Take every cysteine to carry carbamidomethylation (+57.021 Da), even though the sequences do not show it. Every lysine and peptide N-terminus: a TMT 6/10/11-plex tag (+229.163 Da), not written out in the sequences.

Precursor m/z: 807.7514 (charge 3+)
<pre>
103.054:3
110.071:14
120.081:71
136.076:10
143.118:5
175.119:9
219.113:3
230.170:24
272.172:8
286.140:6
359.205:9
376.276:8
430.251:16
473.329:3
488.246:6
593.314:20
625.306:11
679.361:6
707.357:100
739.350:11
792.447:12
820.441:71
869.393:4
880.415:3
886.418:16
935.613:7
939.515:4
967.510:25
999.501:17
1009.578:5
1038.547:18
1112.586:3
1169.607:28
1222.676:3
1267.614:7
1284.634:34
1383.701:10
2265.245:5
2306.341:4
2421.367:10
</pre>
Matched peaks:
immonium H: 110.071
immonium F: 120.081
immonium Y: 136.076
y1: 175.119
internal-FA: 219.113
whole tag: 230.170
y2: 272.172
internal-AVN(deam): 286.140
y3: 359.205
b2: 430.251
y4: 488.246
b3: 593.314
y5: 625.306
a4: 679.361
b4: 707.357
y6: 739.350
a5: 792.447
b5: 820.441
y7-NH3: 869.393
y7: 886.418
a6: 939.515
b6: 967.510
y8: 999.501
b7: 1038.547
y9: 1112.586
y10: 1169.607
y11-NH3: 1267.614
y11: 1284.634
y12: 1383.701
Assignment: EAYNLFAVN(deam)GILFNHESPR [0.99]
Elemental formula: C108[13C]4H166N27[15N]O32 | Calculated monoisotopic mass: 2420.2327 Da | Mass error: -0.2 ppm | Explained intensity: 91% | Bond coverage: 17 of 18 | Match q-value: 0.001 | Source protein: GDP-mannose 4,6 dehydratase (GMDS, O60547) | Residues: 195-213 | Protein's organism: Homo sapiens | Neutral mass: 2420.232 Da | Order not shown by the fragments: E1-A2

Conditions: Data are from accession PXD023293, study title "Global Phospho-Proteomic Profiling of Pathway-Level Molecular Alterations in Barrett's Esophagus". Organism: Homo sapiens. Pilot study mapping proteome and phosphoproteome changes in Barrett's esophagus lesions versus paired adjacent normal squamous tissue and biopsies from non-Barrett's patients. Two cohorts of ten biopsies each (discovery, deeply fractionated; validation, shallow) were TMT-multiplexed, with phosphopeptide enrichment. Recorded for this sample: material: esophageal biopsy; multiplexed: Barrett's esophagus, paired adjacent normal and non-Barrett's control biopsies. Digested with trypsin. Measurements were performed with Q Exactive HF-X as the instrument. Where isotope peaks gave a fragment's charge, it was converted to its singly charged m/z.